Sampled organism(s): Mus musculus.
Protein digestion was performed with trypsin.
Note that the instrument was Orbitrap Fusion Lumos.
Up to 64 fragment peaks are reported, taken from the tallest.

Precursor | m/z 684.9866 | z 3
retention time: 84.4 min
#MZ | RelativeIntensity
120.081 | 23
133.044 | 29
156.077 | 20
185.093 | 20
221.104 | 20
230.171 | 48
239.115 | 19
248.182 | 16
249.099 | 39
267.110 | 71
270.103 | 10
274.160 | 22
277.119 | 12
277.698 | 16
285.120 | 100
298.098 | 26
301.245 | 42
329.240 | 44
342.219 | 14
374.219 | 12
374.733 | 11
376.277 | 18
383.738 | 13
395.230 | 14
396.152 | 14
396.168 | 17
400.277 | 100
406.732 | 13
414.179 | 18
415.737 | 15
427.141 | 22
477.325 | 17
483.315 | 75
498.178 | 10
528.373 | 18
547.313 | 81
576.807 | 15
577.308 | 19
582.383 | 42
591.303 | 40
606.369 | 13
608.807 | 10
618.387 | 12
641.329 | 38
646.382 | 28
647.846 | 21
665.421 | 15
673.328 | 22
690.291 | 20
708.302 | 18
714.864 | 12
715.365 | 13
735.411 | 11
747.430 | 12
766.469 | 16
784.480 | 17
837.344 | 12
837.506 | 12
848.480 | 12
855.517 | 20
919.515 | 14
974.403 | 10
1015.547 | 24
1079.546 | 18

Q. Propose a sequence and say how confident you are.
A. [TMT6plex]-VAM[Oxidation]VTTAC[Carbamidomethyl]HEFFEHE, 99%

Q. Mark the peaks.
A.
120.081,Imm-F
133.044,Imm-C(cam)
230.171,intact tag
267.110,y2-H2O
270.103,int C[Carbamidomethyl]H-CO
277.119,int EF
285.120,y2
298.098,int C[Carbamidomethyl]H
301.245,a1
329.240,b1
396.152,y3-H2O
396.168,int HEF-H2O
400.277,b2
414.179,int HEF
427.141,int C[Carbamidomethyl]HE
483.315,b3-CH4SO
498.178,int AC[Carbamidomethyl]HE
547.313,b3
582.383,b4-CH4SO
608.807,b9^2
618.387,a4
646.382,b4
673.328,b10^2
690.291,y5-H2O
708.302,y5
747.430,b5
784.480,b6-CH4SO
837.344,y6
848.480,b6
855.517,b7-CH4SO
919.515,b7
974.403,y7
1015.547,b8-CH4SO
1079.546,b8